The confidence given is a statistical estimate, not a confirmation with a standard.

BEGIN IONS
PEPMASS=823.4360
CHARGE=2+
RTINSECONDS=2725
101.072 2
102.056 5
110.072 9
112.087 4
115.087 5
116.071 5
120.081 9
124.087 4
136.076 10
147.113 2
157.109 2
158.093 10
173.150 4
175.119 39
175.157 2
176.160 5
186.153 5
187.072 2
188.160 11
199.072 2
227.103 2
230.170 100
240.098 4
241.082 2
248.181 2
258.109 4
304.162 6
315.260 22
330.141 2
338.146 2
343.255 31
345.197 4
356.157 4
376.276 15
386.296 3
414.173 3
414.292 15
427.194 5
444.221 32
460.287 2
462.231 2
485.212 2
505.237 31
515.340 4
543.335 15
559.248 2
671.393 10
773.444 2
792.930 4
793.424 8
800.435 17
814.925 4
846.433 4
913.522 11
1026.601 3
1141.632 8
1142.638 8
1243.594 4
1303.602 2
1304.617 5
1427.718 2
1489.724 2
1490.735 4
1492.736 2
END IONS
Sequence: [TMT6plex]-LAEQELLDSNER
Probability correct: 99%
Other candidates: none
Modified residues: a TMT 6/10/11-plex tag on the N-terminus | Molecular formula: C66[13C]4H117N18[15N]O26 | Calculated mass: 1644.8522 Da | Error: +3.2 ppm | Intensity explained: 65% | Species: Mus musculus
Assigned peaks: 101.072 [imm(Q)], 102.056 [imm(E)], 112.087 [imm(R-NH3)], 157.109 [y1-H2O], 158.093 [y1-NH3], 175.119 [y1], 230.170 [tag ion], 240.098 [EQ-H2O internal], 258.109 [EQ internal], 304.162 [y2], 315.260 [a1], 343.255 [b1], 386.296 [a2], 414.292 [b2], 505.237 [y4], 515.340 [a3], 543.335 [b3], 671.393 [b4], 800.435 [b5], 814.925 [prec-NH3++], 846.433 [y7], 913.522 [b6], 1026.601 [b7], 1141.632 [b8], 1142.638 [b8 isotope]

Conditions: Sample organism: Mus musculus. Sample conditions: strain: C57BL/6 background; material: tibialis anterior muscle; health: mixed: healthy and Duchenne muscular dystrophy models; multiplexed genotypes: wild type, mdx, mdx52 (3 mice each); fraction: IEF fraction 18. Cleaved with trypsin. The spectra come from Q Exactive, and fragmentation was by HCD.